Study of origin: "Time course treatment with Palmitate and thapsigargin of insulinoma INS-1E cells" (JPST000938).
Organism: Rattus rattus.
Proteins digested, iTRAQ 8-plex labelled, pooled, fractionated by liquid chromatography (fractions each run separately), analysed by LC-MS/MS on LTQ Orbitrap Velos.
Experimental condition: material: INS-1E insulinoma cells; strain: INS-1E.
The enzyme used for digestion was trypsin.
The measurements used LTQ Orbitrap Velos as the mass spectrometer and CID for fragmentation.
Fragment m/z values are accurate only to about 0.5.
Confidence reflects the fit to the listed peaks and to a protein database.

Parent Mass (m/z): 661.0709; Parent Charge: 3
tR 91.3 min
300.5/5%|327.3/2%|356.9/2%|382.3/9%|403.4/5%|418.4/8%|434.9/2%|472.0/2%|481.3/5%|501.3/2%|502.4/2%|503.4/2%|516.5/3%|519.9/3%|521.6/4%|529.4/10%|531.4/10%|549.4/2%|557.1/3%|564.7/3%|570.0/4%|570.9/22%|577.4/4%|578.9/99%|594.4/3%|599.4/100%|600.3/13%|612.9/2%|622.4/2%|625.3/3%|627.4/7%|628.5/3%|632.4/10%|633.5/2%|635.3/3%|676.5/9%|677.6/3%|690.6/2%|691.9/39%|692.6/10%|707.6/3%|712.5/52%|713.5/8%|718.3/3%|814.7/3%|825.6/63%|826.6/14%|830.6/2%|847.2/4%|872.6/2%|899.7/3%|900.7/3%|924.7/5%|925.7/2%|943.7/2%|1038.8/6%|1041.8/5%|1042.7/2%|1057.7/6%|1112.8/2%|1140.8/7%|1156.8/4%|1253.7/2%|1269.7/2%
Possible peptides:
1. (+304.21)-ILEP(+15.99)GLNVLIPVLDR	0.55
2. anything else	0.45
Annotated peaks:
300.5/5% = ?|327.3/2% = ?|356.9/2% = ?|382.3/9% = ?|403.4/5% = y3|418.4/8% = b1|434.9/2% = ?|472.0/2% = ?|481.3/5% = ?|501.3/2% = ?|502.4/2% = y4|503.4/2% = ?|516.5/3% = ?|519.9/3% = y9++|521.6/4% = ?|529.4/10% = b7++|531.4/10% = b2|549.4/2% = ?|557.1/3% = ?|564.7/3% = ?|570.0/4% = b8-H2O++|570.9/22% = ?|577.4/4% = ?|578.9/99% = b8++|594.4/3% = ?|599.4/100% = y5|600.3/13% = y5 13C|612.9/2% = ?|622.4/2% = ?|625.3/3% = ?|627.4/7% = ?|628.5/3% = ?|632.4/10% = a3|633.5/2% = ?|635.3/3% = ?|676.5/9% = ?|677.6/3% = ?|690.6/2% = ?|691.9/39% = b10++|692.6/10% = ?|707.6/3% = ?|712.5/52% = y6|713.5/8% = y6 13C|718.3/3% = ?|814.7/3% = ?|825.6/63% = y7|826.6/14% = y7 13C|830.6/2% = b5|847.2/4% = ?|872.6/2% = ?|899.7/3% = ?|900.7/3% = ?|924.7/5% = y8|925.7/2% = ?|943.7/2% = b6|1038.8/6% = y9|1041.8/5% = ?|1042.7/2% = ?|1057.7/6% = b7|1112.8/2% = ?|1140.8/7% = ?|1156.8/4% = b8|1253.7/2% = ?|1269.7/2% = ?